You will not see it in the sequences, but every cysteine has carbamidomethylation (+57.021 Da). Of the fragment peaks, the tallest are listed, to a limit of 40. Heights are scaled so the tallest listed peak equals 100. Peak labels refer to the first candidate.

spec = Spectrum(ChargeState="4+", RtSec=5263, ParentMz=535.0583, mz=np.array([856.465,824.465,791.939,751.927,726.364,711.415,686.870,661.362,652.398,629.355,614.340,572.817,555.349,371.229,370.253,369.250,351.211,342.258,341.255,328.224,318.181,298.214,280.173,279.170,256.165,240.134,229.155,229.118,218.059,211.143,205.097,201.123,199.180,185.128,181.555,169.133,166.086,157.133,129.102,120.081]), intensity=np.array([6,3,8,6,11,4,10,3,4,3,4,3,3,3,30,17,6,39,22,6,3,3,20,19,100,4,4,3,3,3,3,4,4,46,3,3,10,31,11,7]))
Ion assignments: y10++ (572.817), y11++ (629.355), y12++ (686.870), y14++ (791.939), y15++ (856.465), b2+ (185.128), b3+ (298.214), b5+ (555.349), b6+ (652.398), a2+ (157.133), int IKE (371.229)
Interpretation: AIIKEPIDIEEGIKKEQAL - high, 90%
Modified residues: none
Elemental formula: C96H165N23O31
Calculated mass: 2136.2042 Da
Backbone bonds with an ion: 8 of 18
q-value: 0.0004
Taxon: Homo sapiens
Order taken from the database: A1-I2, E10-L19

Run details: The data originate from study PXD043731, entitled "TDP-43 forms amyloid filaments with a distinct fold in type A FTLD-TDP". Species sampled: Homo sapiens. Enzymatic digestion was performed using chymotrypsin. For these measurements the instrument was Orbitrap Eclipse and fragmentation was done by HCD.